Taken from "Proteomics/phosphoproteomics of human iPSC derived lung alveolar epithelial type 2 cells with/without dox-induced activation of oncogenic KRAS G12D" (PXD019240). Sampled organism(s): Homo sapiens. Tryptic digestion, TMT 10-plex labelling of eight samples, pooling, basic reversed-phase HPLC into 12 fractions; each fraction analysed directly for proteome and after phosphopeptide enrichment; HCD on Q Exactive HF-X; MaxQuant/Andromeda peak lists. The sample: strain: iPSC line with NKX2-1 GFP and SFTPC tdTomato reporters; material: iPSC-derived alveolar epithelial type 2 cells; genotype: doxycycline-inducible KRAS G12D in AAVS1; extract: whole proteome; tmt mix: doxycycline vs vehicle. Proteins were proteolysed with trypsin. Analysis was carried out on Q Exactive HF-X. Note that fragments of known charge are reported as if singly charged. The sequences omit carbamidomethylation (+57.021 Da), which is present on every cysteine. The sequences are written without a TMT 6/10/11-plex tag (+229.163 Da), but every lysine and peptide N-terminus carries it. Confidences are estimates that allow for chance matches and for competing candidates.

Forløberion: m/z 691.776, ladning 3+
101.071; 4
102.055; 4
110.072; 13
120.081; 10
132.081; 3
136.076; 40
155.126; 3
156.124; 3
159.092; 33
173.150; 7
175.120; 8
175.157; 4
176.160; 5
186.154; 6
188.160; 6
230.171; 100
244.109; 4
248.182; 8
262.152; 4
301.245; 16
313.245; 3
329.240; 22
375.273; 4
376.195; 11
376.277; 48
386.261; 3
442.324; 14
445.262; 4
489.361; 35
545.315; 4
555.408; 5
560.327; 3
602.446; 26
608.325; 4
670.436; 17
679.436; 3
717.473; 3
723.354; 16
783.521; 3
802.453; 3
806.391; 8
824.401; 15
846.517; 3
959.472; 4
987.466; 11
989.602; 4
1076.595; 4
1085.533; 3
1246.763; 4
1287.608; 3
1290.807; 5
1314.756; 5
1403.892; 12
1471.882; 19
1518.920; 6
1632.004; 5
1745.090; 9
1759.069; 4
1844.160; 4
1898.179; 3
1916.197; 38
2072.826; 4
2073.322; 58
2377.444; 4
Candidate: VLIDLSKEDLIK
Probability correct: 99%
Lower-ranked matches: none found
Matched intensity: 55%; Bonds covered: 10 of 11; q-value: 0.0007; Neutral mass: 2072.306 Da; Residues whose order the peaks leave open: S6-K7
Matched peaks: imm(E) (102.06) | intact tag (230.17) | a1 (301.25) | b1 (329.24) | y1 (376.28) | b2 (442.32) | y2 (489.36) | b3 (555.41) | y3 (602.45) | b4 (670.44) | y4 (717.47) | b5 (783.52) | y5 (846.52) | y7 (1290.81) | y8 (1403.89) | b9 (1471.88) | y9 (1518.92) | y10 (1632.00) | y11 (1745.09) | parent (2073.32)